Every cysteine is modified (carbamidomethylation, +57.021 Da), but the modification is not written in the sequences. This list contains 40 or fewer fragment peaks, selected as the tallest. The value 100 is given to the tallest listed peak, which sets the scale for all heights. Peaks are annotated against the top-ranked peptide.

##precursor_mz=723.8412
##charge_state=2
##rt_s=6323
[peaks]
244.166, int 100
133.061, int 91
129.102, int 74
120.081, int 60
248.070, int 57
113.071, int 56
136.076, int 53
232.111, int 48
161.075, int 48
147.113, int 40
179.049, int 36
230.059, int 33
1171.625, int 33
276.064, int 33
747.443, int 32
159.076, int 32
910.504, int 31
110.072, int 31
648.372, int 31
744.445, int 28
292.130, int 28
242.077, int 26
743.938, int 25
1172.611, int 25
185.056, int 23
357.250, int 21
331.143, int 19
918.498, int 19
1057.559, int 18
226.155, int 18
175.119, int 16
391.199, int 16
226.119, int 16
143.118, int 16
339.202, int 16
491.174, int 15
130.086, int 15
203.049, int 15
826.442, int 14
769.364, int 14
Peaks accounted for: y1 +K at 147.113, y2 +P at 244.166, y3 +L at 357.250, y5 +YQ at 648.372, y6 +V at 747.443, y7 +Y at 910.504, y10 +GGF at 1171.625, b2 +N(deam)C at 276.064, y1-H2O at 129.102, y1-NH3 at 130.086, y2-H2O at 226.155, a2 at 248.070, int QLP at 339.202, int VYQ at 391.199, immonium F at 120.081, immonium Y at 136.076
Hits:
1. N(deam)CGGFYVYQLPK: 0.99
Modifications: deamidation on N1 | Elemental formula: C67H95N15O19S | Calculated mass: 1445.6649 Da | Precursor error: +2.0 ppm | Share of listed intensity explained: 48% | Bond coverage: 7 of 11

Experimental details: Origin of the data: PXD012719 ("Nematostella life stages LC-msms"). The biological source of the sample is Nematostella vectensis. Protein cleavage by trypsin. Fragmentation by HCD; spectra measured on Q Exactive.